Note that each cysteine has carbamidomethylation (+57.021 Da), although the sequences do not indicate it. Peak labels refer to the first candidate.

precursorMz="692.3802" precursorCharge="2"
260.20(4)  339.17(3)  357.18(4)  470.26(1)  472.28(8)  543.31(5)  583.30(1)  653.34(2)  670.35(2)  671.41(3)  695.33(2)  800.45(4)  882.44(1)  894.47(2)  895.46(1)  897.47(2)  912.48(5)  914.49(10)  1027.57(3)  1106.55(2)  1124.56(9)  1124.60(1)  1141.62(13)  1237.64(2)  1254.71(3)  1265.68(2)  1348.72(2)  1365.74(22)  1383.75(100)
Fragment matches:
  260.20 y2
  339.17 b3-18
  357.18 b3
  470.26 b4
  472.28 y4
  543.31 y5
  671.41 y6
  695.33 b6-18
  800.45 y7
  894.47 b8-18
  895.46 b8-17
  897.47 y8-17
  912.48 b8
  914.49 y8
  1027.57 y9
  1106.55 b10-18
  1124.56 b10
  1124.60 y10-17
  1141.62 y10
  1237.64 b11
  1254.71 y11
  1383.75 prec
Best hit: ELNLNEKAPDIK (confident)
PTMs: none
Explained intensity: 86%
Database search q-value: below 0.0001
Stretches of unproven order: P9-D10

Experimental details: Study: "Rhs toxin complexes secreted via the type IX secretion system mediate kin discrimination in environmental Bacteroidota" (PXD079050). The material is from Chryseobacterium nematophagum. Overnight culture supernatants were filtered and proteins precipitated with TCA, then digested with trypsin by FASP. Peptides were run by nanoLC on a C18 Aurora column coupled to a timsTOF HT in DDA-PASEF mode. Conditions of this sample: material: culture supernatant (secreted proteins); genotype: wild type; time: overnight culture; extract: TCA precipitation. Digestion was done with trypsin. Which instrument? timsTOF HT.